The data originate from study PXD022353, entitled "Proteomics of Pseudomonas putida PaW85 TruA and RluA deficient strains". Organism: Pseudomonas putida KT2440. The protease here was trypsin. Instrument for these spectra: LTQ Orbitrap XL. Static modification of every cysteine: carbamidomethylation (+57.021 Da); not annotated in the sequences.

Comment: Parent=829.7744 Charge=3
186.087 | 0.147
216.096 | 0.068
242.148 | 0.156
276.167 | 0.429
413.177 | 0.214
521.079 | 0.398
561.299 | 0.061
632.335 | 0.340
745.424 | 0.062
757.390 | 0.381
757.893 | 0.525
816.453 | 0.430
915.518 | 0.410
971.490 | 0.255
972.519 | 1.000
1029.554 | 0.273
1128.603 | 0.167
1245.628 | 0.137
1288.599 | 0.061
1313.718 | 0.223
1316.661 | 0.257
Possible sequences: {"NTQSLPEYLKANNVVAIAGIDTR": "fairly high"}
Chemical formula: C108H179N31O36; Precursor mass error: -4.6 ppm; Matched intensity: 61%; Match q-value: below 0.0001; Protein match: Carbamoyl phosphate synthase small chain (carA, Q88DU5); Position in protein: 94-116; Observed mass: 2486.301 Da
Identified fragments:
186.087 | 0.147 = int AN
216.096 | 0.068 = b2
242.148 | 0.156 = int IAG
276.167 | 0.429 = y2
413.177 | 0.214 = b4-H2O
521.079 | 0.398 = unknown
561.299 | 0.061 = y5
632.335 | 0.340 = y6
745.424 | 0.062 = y7
757.390 | 0.381 = unknown
757.893 | 0.525 = unknown
816.453 | 0.430 = y8
915.518 | 0.410 = y9
971.490 | 0.255 = unknown
972.519 | 1.000 = y18++
1029.554 | 0.273 = unknown
1128.603 | 0.167 = unknown
1245.628 | 0.137 = b11
1288.599 | 0.061 = unknown
1313.718 | 0.223 = y13
1316.661 | 0.257 = unknown